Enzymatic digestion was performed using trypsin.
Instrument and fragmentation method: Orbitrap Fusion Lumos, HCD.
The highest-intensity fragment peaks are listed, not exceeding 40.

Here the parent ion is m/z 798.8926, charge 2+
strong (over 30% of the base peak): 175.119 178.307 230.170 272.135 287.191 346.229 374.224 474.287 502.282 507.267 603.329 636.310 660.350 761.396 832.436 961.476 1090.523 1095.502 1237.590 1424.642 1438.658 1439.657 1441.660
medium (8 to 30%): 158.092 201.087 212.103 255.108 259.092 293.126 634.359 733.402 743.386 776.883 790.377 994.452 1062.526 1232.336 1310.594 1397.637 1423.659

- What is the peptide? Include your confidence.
  [+229.1629]-GSQTGTAEEFANR, 99%

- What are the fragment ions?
  - 158.092: y1-NH3
- 175.119: y1
- 201.087: int AE
- 230.170: intact tag
- 259.092: int EE
- 272.135: y2-NH3
- 287.191: b1
- 346.229: a2
- 374.224: b2
- 474.287: a3
- 502.282: b3
- 507.267: y4
- 603.329: b4
- 636.310: y5
- 660.350: b5
- 733.402: a6
- 743.386: b6-H2O
- 761.396: b6
- 790.377: parent-NH3++
- 832.436: b7
- 961.476: b8
- 994.452: y9
- 1062.526: a9
- 1090.523: b9
- 1095.502: y10
- 1237.590: b10
- 1310.594: y12

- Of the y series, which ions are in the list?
  y1, y4, y5, y9, y10 and y12.

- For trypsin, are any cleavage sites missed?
  Count: 0.